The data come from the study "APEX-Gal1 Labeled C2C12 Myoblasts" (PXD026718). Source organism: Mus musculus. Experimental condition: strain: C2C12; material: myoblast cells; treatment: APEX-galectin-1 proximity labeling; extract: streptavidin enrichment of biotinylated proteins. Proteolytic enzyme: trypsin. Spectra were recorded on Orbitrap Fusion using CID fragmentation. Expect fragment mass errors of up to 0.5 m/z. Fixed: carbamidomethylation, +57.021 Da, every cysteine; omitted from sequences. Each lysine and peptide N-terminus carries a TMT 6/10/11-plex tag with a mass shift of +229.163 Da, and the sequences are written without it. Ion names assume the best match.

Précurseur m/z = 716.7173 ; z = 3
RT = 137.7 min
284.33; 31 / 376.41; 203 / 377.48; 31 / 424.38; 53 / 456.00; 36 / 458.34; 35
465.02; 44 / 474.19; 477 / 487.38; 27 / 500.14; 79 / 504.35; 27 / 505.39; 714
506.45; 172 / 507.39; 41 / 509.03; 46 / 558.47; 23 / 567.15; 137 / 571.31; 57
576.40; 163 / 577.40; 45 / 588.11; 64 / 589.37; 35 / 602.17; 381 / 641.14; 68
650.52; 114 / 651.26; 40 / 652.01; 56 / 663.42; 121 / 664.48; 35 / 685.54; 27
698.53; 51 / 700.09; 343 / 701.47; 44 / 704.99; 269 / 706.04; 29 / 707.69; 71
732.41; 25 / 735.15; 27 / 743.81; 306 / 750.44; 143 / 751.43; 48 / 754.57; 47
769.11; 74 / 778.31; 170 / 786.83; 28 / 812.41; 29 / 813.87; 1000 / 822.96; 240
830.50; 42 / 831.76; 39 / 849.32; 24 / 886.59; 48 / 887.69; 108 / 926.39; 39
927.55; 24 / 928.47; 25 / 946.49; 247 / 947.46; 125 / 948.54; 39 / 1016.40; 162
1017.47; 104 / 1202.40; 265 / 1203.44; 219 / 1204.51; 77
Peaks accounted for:
376.41  y(1)
505.39  y(2)
576.40  y(3)
663.42  y(4)
750.44  y(5)
946.49  y(7)
474.19  y(7)^2
567.15  y(8)^2
458.34  b(2)
830.50  b(6)
1016.40  b(7)
509.03  b(7)^2
1202.40  b(8)
602.17  b(8)^2
650.52  b(9)^2
700.09  b(10)^2
743.81  b(11)^2
487.38  y(2)-H2O
732.41  y(5)-H2O
812.41  b(6)-H2O
813.87  b(13)-H2O^2
377.48  y(1) 13C
506.45  y(2) 13C
577.40  y(3) 13C
664.48  y(4) 13C
751.43  y(5) 13C
947.46  y(7) 13C
1017.47  b(7) 13C
1203.44  b(8) 13C
Peptide: VEPSTSWWPVSSAEK (almost certain)
PTMs: only the fixed ones | Error: -0.2 ppm | Share of listed intensity explained: 73% | Backbone bonds with an ion: 10 of 14 | From protein: Integrin alpha-7 (Itga7, Q61738) | Organism: Mus musculus | Neutral mass: 2147.130 Da